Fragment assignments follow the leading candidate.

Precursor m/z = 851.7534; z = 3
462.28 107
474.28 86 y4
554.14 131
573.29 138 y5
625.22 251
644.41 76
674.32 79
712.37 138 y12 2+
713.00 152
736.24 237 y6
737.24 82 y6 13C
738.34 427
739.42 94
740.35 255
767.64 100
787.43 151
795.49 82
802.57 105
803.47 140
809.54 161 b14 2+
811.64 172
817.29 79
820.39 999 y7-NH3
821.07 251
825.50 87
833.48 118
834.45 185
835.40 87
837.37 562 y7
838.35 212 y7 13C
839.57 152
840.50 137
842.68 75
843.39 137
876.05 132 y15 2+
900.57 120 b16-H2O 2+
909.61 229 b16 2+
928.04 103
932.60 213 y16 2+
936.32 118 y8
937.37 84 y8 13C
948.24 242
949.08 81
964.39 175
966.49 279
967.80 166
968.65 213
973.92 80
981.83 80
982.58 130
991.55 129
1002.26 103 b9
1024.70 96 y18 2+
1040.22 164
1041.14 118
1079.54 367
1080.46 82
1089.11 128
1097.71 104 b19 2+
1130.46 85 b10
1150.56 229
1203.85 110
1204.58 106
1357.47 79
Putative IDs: {"DTC(cam)EIAIQAQPDKFVTYVNGQR": "99%"}
Formula: C110H173N31O37S
Share of listed intensity explained: 37%
Cleavages seen: 11 of 21
Observed mass: 2552.238 Da

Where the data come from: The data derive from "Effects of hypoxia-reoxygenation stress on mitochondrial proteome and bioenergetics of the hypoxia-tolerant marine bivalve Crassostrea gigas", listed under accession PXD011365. Sample organism: Magallana gigas. Conditions of this sample: material: gill mitochondria; extract: phosphoprotein-enriched mitochondrial proteins. Cleaved with trypsin. Fragment m/z values are accurate only to about 0.5.